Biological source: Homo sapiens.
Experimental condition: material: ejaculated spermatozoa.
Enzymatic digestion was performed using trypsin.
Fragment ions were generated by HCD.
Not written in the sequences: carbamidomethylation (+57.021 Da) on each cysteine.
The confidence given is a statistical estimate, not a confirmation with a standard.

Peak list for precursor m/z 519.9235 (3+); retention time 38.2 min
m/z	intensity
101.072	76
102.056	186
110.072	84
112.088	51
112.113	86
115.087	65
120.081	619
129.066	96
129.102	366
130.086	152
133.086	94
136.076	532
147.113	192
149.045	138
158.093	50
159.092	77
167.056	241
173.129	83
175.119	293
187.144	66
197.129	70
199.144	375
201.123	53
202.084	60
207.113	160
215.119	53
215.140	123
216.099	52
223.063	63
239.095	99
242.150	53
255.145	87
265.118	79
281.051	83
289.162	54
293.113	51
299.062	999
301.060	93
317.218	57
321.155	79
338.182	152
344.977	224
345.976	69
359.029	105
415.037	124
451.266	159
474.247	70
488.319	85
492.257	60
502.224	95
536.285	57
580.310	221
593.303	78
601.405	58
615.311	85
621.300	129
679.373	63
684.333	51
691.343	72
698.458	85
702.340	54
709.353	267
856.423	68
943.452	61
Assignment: KN[Deamidated]NSGLSFEELYR, 55%; alternatively KNN[Deamidated]SGLSFEELYR, 40%
These differ only in where the modification sits.
Protein match: Cullin-3 (CUL3, Q13618)
Location: 47-59
Neutral mass: 1556.749 Da
Explained peaks (best match): 102.056 [imm E] | 112.088 [imm R-17] | 120.081 [imm F] | 136.076 [imm Y] | 158.093 [y1-17] | 175.119 [y1] | 321.155 [y2-17] | 338.182 [y2] | 451.266 [y3] | 502.224 [b5] | 580.310 [y4] | 615.311 [b6] | 684.333 [b7-18] | 691.343 [y5-18] | 702.340 [b7] | 709.353 [y5] | 856.423 [y6] | 943.452 [y7]